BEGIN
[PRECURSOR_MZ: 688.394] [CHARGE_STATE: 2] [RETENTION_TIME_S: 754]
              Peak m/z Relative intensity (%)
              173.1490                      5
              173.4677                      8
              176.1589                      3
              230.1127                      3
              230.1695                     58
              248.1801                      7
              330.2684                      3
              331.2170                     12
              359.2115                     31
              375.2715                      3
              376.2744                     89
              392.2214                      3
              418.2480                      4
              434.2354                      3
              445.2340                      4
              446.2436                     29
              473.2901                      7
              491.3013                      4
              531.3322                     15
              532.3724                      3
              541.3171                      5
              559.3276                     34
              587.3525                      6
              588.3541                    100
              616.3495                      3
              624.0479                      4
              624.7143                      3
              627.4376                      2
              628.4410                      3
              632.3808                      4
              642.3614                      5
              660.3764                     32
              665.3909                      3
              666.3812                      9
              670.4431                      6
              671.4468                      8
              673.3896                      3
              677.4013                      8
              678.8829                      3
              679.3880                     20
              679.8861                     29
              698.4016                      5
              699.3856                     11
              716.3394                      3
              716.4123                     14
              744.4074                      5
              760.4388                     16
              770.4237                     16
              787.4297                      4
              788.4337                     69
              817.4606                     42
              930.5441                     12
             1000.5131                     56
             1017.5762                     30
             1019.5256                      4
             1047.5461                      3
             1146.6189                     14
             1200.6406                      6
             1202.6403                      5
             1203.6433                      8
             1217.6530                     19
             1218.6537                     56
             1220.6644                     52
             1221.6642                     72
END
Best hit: (+229.16)-ESITQPDK(+229.16)
Confidence: very strong, 99%
Mods: a TMT 6/10/11-plex tag on the N-terminus and a TMT 6/10/11-plex tag on K8
Elemental formula: C54[13C]8H104N12[15N]2O20
Bonds covered: 7 of 7
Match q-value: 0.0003
Taxon: Chaetomium thermophilum
Fragment assignments: 588.3541 y3; 376.2744 y1; 788.4337 b5; 230.1695 tag ion; 1000.5131 b7; 817.4606 y5; 559.3276 b3; 660.3764 b4; 359.2115 b1; 1017.5762 y7; 446.2436 b2; 679.8861 prec-NH3 2+; 679.3880 prec-H2O 2+; 760.4388 a5; 770.4237 b5-H2O; 531.3322 a3; 716.4123 y4; 930.5441 y6; 331.2170 a1; 699.3856 y4-NH3; 473.2901 y2-H2O; 642.3614 b4-H2O; 698.4016 y4-H2O; 541.3171 b3-H2O; 418.2480 a2; 491.3013 y2; 632.3808 a4; 230.1127 int. TQ

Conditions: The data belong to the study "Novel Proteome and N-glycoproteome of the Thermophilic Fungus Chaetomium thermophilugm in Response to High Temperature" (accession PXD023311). The origin of the sample is Thermochaetoides thermophila. Conditions of this sample: strain: CGMCC 3.17990; material: mycelium; medium: CCM medium; time: 3 days growth; temperature: 30, 50 and 55 °C mixed in one TMT set; fraction: 8. Cleavage enzyme: trypsin. The instrument in this experiment was Q Exactive Plus; ions were fragmented by HCD.